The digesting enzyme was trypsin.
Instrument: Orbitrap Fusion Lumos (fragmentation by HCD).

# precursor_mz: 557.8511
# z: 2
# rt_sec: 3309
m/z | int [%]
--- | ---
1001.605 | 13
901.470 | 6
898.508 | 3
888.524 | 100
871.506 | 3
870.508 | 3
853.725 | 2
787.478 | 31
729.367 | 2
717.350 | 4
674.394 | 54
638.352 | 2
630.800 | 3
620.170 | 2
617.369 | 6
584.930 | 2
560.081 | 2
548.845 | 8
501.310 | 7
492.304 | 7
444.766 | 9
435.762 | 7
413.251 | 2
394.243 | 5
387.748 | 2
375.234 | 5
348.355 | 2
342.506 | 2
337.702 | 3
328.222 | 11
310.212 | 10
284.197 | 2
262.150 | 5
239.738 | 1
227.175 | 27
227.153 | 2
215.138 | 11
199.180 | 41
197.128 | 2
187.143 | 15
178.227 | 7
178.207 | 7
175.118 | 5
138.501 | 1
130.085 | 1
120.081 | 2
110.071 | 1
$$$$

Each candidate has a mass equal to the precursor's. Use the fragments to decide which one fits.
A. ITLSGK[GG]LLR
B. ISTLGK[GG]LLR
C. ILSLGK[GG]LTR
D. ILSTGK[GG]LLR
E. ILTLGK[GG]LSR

E
Series b and y, matched ions: 7 for A, 3 for B, 6 for C, 6 for D and 14 for E.

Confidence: 99%
Assigned peaks: 175.118 [y1 +R] | 262.150 [y2 +S] | 375.234 [y3 +L] | 617.369 [y4 +K[GG]] | 674.394 [y5 +G] | 337.702 [y5^2] | 787.478 [y6 +L] | 394.243 [y6^2] | 888.524 [y7 +T] | 444.766 [y7^2] | 1001.605 [y8 +L] | 501.310 [y8^2] | 227.175 [b2 +IL] | 328.222 [b3 +T] | 870.508 [y7-H2O] | 871.506 [y7-NH3] | 435.762 [y7-H2O^2] | 492.304 [y8-H2O^2] | 310.212 [b3-H2O] | 199.180 [a2] | 548.845 [p-H2O^2] | 187.143 [int LT-CO] | 197.128 [int LT-H2O] | 215.138 [int LT] | 413.251 [int LGK[GG]]